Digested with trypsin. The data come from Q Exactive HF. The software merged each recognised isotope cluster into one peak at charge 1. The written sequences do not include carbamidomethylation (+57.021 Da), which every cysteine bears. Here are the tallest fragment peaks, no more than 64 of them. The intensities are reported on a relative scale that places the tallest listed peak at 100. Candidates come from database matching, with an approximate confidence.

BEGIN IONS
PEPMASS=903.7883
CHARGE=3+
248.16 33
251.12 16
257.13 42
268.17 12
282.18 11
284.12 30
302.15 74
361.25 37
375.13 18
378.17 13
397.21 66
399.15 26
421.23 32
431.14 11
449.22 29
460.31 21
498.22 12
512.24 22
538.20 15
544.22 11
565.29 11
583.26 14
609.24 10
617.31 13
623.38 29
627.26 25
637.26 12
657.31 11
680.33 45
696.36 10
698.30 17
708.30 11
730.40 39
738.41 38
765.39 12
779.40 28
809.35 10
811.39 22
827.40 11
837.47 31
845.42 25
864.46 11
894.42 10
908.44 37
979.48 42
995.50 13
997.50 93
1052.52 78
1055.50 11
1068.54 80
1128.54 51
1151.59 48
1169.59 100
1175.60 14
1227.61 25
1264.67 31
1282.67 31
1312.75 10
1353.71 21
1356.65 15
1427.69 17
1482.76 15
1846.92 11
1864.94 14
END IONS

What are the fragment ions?
248.16 (y2 +TK), 361.25 (y3 +I), 460.31 (y4 +V), 623.38 (y5 +Y), 738.41 (y6 +D), 837.47 (y7 +V), 997.50 (y8 +C), 1068.54 (y9 +A), 1169.59 (y10 +T), 1282.67 (y11 +L), 1353.71 (y12 +A), 1482.76 (y13 +E), 1864.94 (y17), 302.15 (b3 +VAM), 449.22 (b4 +F), 617.31 (b6 +PA), 730.40 (b7 +I), 845.42 (b8 +D), 1128.54 (b11 +PAD), 1227.61 (b12 +V), 1356.65 (b13 +E), 1427.69 (b14 +A), 1151.59 (y10-18), 1264.67 (y11-18), 1846.92 (y17-18), 995.50 (b10-18), 421.23 (a4), 282.18 (internal PAI), 284.12 (internal DPA), 375.13 (internal CVD), 378.17 (internal VDY), 397.21 (internal PAID), 399.15 (internal DPAD), 512.24 (internal PADVE), 538.20 (internal CVDY)

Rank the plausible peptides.
VAMFPAIDPADVEALTACVDYVITK
Confidence: 99%